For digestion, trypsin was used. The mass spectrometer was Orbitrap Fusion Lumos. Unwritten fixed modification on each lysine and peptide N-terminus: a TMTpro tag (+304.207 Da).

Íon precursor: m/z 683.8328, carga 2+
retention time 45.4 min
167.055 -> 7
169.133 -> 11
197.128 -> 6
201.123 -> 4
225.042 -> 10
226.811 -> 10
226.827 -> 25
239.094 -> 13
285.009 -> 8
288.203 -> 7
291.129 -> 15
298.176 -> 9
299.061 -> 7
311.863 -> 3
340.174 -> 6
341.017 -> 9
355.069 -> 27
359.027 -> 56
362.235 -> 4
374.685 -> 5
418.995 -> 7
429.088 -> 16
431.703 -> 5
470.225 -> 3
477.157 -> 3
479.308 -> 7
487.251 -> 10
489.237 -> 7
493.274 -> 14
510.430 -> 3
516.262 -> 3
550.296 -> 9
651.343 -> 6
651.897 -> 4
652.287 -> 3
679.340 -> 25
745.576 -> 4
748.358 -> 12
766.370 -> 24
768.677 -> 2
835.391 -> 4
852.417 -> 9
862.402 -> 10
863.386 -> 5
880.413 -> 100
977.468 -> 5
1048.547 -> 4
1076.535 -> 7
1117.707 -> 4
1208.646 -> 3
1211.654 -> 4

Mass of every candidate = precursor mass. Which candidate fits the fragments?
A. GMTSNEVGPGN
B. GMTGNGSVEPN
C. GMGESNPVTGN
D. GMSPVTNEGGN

Option C.

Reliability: 99%
Annotation:
880.41: b6+
679.34: b4+
766.37: b5+
291.13: y3+
493.27: b2+
748.36: b5-H2O+
169.13: int(PV-CO)
862.40: b6-H2O+
487.25: y5+
852.42: a6+
550.30: b3+
298.18: int(PVT)
1076.54: b8+
197.13: int(PV)
651.34: a4+
977.47: b7+
863.39: b6-NH3+
362.24: b1+
201.12: int(VT)
470.23: y5-NH3+